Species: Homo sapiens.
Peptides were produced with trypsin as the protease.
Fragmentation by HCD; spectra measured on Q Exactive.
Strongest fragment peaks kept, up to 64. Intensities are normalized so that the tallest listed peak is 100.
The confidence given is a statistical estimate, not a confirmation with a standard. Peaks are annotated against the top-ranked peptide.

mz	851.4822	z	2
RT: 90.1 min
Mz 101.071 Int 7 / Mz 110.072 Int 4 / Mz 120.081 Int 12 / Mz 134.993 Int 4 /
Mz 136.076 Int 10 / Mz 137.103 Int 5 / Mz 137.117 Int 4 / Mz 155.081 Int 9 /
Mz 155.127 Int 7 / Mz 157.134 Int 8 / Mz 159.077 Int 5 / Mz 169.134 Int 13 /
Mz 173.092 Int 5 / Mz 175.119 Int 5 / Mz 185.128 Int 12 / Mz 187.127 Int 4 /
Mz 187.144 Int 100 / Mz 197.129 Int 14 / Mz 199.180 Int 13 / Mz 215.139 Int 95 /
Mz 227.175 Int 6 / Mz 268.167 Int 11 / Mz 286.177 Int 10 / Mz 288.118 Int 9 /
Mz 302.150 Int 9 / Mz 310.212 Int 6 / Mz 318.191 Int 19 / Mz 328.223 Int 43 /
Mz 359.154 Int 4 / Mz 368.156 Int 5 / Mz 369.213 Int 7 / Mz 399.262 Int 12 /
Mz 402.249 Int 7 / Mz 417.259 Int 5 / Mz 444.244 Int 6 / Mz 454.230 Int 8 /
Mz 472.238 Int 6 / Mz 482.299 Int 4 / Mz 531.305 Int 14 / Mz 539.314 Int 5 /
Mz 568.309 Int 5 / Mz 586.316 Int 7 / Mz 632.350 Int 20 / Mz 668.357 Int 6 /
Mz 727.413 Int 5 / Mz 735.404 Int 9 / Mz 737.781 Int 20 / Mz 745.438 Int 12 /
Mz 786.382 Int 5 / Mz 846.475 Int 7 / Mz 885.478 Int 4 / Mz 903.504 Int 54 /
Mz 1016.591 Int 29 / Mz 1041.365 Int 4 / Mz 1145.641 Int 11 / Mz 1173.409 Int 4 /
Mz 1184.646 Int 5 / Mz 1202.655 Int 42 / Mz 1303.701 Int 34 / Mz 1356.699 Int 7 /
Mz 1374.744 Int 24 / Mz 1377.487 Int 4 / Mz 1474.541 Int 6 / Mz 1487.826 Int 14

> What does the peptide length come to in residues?
16 residues long.

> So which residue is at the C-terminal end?
Lysine [K].

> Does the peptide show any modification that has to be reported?
Yes, as follows: a heavy SILAC label on K16.

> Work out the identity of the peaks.
y1 155.127, y2 318.191, y3 417.259, y4 531.305, y5 632.350, y6 745.438, y7 846.475, y8 903.504, y9 1016.591, y10 1145.641, y11 1202.655, y12 1303.701, y13 1374.744, y14 1487.826, b2 215.139, b3 328.223, b4 399.262, y1-H2O 137.117, y11-H2O 1184.646, y14-H2O²⁺ 735.404, b2-H2O 197.129, b3-H2O 310.212, b5-H2O 482.299, b6-H2O 539.314, b7-H2O 668.357, a2 187.144, internal AT-H2O 155.081, internal LA-CO 157.134, internal TG 159.077, internal AT 173.092, internal LA 185.128, internal IL-CO 199.180, internal IL 227.175, internal LAT-H2O 268.167, internal LAT 286.177, internal TGE 288.118, internal ATGE 359.154, immonium Y 136.076

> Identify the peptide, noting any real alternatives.
TILATGELGTLTNVYK[Label:13C(6)15N(2)]
Conf.: 99%

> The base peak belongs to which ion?
The ion a2 accounts for m/z 187.144: the first 2 residues (TI), charge 1+, minus CO.

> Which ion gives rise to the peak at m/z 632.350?
m/z 632.350 is due to y5, that is, the last 5 residues (TNVYK), charge 1+.

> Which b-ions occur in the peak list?
b2, b3 and b4.